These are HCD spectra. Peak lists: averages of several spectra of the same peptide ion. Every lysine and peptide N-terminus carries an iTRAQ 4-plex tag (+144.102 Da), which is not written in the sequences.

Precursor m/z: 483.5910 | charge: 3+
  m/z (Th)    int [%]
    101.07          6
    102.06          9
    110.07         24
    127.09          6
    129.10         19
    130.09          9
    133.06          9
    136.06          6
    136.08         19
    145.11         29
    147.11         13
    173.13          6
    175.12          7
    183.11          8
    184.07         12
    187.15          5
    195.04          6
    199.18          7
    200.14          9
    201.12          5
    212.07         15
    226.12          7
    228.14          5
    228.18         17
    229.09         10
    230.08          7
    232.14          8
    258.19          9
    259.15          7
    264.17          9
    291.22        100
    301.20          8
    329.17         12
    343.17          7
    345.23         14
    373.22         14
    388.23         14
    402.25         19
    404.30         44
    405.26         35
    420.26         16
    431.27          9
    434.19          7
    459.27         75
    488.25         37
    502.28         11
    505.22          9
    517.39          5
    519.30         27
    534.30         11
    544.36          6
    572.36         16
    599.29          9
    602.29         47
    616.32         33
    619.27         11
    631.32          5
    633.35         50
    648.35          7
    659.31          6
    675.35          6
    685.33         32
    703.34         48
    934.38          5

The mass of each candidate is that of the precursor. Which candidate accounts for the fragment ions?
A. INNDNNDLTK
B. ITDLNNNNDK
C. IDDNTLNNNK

C, sequence IDDNTLNNNK. Series b and y, matched ions: 2 for A, 3 for B and 9 for C.

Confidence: secure, 99%
Assignments: y1 at 291.22 | y2 at 405.26 | y3 at 519.30 | y4 at 633.35 | b1 at 258.19 | b2 at 373.22 | b3 at 488.25 | b4 at 602.29 | b5 at 703.34 | y2-NH3 at 388.23 | y3-NH3 at 502.28 | y4-NH3 at 616.32 | b5-H2O at 685.33 | a2 at 345.23 | a5 at 675.35 | int LN-CO at 200.14 | int LN at 228.14 | int NN at 229.09 | int DN at 230.08 | intact tag at 145.11